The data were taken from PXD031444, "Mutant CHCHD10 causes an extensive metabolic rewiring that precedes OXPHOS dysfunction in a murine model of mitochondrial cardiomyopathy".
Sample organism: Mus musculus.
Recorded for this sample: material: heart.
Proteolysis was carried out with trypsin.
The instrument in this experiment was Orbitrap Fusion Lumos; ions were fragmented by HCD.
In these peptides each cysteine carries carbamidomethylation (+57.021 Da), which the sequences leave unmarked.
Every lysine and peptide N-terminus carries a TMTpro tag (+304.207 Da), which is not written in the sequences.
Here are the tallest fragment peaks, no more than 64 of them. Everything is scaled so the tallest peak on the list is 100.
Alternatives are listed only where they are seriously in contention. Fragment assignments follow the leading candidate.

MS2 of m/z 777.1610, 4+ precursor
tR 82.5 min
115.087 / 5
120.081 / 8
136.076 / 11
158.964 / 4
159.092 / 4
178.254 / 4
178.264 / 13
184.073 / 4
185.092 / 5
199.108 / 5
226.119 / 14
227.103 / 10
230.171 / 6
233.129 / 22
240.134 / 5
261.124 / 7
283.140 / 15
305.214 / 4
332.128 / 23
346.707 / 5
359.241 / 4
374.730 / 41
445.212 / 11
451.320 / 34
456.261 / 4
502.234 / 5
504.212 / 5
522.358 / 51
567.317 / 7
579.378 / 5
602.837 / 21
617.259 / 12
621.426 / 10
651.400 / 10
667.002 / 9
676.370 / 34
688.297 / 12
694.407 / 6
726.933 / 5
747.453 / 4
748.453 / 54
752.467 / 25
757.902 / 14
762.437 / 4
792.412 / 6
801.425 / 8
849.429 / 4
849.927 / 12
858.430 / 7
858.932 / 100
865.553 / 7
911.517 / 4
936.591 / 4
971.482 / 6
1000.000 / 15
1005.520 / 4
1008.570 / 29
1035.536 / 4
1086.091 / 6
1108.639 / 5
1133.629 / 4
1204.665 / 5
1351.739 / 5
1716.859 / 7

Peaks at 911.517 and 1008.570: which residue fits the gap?
The residue mass of proline (P) is 97.053, which matches the gap of 97.053.

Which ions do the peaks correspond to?
120.081 -> imm F, 136.076 -> imm Y, 199.108 -> internal PE-CO, 226.119 -> internal PQ, 227.103 -> internal PE, 233.129 -> internal PY-CO, 261.124 -> internal PY, 283.140 -> internal PQG, 305.214 -> whole tag, 374.730 -> y4(2+), 451.320 -> y1, 456.261 -> y5(2+), 522.358 -> y2, 567.317 -> b7(2+), 602.837 -> b8(2+), 651.400 -> y3, 676.370 -> b9(2+), 748.453 -> y4, 757.902 -> b10(2+), 792.412 -> b11-H2O(2+), 801.425 -> b11(2+), 849.927 -> b12-H2O(2+), 858.932 -> b12(2+), 911.517 -> y5, 971.482 -> b14(2+), 1000.000 -> b15(2+), 1008.570 -> y6, 1133.629 -> b7, 1204.665 -> b8, 1351.739 -> b9, 1716.859 -> b12

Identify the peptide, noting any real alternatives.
{"RGPFELEAFYSDPQGVPYPEAK": "99%"}

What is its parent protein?
Heat shock protein 105 kDa (Hsph1, Q61699), residues 437 to 458.

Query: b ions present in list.
b7, b8, b9, b10, b11, b12, b14 and b15.

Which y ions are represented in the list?
y1, y2, y3, y4, y5 and y6.